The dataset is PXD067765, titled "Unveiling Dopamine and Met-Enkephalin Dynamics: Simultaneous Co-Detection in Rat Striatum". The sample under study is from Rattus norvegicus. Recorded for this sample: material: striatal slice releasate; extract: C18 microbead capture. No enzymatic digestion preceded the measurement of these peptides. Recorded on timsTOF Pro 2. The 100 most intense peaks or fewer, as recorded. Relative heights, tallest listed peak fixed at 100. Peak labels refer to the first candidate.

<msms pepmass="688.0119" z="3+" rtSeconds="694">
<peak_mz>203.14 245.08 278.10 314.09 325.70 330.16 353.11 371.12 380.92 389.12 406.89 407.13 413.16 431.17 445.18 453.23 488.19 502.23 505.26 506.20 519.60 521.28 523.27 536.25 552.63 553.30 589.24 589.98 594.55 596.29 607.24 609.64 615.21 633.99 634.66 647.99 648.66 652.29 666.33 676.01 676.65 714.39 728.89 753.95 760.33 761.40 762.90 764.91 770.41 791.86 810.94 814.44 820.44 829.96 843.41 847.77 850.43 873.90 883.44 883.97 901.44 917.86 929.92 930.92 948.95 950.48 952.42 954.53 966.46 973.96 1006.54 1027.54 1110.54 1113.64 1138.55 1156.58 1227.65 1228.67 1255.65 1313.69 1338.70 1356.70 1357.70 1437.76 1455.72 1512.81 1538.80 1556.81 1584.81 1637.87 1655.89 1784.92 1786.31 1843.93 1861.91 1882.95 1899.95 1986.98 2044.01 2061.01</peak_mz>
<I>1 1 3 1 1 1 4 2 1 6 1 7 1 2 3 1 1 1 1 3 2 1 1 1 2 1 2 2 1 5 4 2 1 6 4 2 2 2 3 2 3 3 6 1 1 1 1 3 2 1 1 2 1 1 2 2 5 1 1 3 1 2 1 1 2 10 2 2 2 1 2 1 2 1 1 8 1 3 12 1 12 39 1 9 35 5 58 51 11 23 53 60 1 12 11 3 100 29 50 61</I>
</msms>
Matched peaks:
278.10  y(3) +DSG
407.13  y(4) +E
506.20  y(5) +V
607.24  y(6) +T
1861.91  y(17)
954.53  b(8)
521.28  b(9)++ +S
1227.65  b(11) +VS
1356.70  b(12) +E
1556.81  b(14) +VT
1655.89  b(15) +V
1784.92  b(16) +E
1899.95  b(17) +D
950.48  b(17)++
1986.98  b(18) +S
389.12  y(4)-H2O
488.19  y(5)-H2O
589.24  y(6)-H2O
873.90  y(16)-H2O++
1338.70  b(12)-H2O
1437.76  b(13)-H2O
1538.80  b(14)-H2O
770.41  b(14)-NH3++
1637.87  b(15)-H2O
883.97  b(16)-H2O++
1882.95  b(17)-NH3
330.16  int EVT
431.17  int EDSV
445.18  int TVED
1357.70  b(12) iso1
Proposed sequence: TVPKKREDSVSEVTVEDSG (secure)
Modifications: none
Formula: C85H144N24O35
Precursor error: -4.2 ppm
Backbone bonds with an ion: 11 of 18
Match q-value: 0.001
Observed mass: 2061.014 Da
Residues the ladder does not order: T1-V2, P3-D8, V10-S11